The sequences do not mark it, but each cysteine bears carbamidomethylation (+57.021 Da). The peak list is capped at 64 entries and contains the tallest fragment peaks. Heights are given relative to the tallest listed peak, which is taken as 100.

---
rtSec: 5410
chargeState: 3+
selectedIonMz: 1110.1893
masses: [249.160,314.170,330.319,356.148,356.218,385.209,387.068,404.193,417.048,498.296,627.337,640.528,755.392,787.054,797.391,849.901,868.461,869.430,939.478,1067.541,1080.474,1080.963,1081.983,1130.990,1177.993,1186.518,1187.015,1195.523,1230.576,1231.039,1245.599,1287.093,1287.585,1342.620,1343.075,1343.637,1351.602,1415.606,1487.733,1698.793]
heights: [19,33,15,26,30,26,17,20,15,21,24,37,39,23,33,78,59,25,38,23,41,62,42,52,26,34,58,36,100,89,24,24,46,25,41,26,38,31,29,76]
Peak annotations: y6 (797.391), y8 +AA (939.478), y9 +Q (1067.541), y10 +Y (1230.576), y14 (1698.793), y14²⁺ (849.901), y18²⁺ (1080.474), y19²⁺ +T (1130.990), y20²⁺ +Q(+0.98) (1195.523), y21²⁺ +A (1231.039), y22²⁺ +L (1287.585), y23²⁺ +Q (1351.602), b3 +LLE (356.218), b5 +AA (498.296), b6 +E (627.337), b7 +Q (755.392), b8 +L (868.461), y20-H2O²⁺ (1186.518), y20-NH3²⁺ (1187.015), y23-H2O²⁺ (1342.620), y23-NH3²⁺ (1343.075), internal LEA (314.170), internal PEE (356.148), internal LEAA (385.209)
Best hit: LLEAAEQLAQ(+0.98)TGECDPEEIYQAAHQLEDR, good
Modified residues: deamidation on Q10
Error: +7.8 ppm
Bonds covered: 13 of 28
From protein: Triple functional domain protein (Trio, Q0KL02)
Taxon: Mus musculus
Precursor neutral mass: 3327.546 Da

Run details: The analysed material came from Mus musculus. Digestion enzyme: trypsin. Instrument used: Q Exactive. Fragmentation used: HCD.